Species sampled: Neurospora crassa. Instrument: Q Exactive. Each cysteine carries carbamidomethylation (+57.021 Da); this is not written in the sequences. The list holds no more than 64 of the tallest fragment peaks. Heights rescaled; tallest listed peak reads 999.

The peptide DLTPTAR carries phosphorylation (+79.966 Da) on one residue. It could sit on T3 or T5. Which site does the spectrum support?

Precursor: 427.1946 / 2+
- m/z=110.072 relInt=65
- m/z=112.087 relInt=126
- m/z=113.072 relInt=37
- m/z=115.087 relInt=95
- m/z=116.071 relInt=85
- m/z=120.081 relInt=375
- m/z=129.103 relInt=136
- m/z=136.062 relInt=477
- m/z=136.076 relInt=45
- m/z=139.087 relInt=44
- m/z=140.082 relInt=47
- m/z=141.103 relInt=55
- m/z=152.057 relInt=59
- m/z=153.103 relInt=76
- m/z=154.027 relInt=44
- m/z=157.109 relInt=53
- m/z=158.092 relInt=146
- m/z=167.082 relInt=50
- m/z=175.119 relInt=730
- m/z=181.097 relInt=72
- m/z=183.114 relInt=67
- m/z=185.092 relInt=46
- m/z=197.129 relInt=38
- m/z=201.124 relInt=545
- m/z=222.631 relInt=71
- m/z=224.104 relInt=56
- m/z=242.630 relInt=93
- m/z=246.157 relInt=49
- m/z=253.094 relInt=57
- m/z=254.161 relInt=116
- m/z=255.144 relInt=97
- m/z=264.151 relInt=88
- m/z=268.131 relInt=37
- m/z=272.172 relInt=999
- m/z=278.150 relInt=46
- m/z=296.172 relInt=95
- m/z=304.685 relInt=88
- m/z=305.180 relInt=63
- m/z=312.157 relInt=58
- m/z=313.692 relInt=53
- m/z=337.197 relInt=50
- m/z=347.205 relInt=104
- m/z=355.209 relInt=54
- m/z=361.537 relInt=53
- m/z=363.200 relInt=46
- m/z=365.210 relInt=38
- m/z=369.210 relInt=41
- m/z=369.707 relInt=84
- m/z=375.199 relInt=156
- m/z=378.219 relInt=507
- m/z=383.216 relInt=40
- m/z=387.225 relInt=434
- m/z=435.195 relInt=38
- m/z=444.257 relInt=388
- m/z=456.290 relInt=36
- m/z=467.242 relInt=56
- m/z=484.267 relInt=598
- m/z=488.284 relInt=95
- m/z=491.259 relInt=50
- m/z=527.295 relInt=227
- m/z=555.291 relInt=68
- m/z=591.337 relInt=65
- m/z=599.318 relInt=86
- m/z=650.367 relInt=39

Position of the modification: T3. Written out: DLT(+79.97)PTAR. Agreement with y4^2 at 222.631, y3 at 347.205 and y4 at 444.257 is found for T3 but not for T5.

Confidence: 0.99
Ions assigned: 175.119 y1, 201.124 a2, 444.257 y4, 527.295 y5-H3PO4, 158.092 y1-NH3, 112.087 imm(R-NH3), 347.205 y3, 264.151 y5-H3PO4^2, 222.631 y4^2, 312.157 b3-H3PO4, 157.109 y1-H2O, 246.157 y2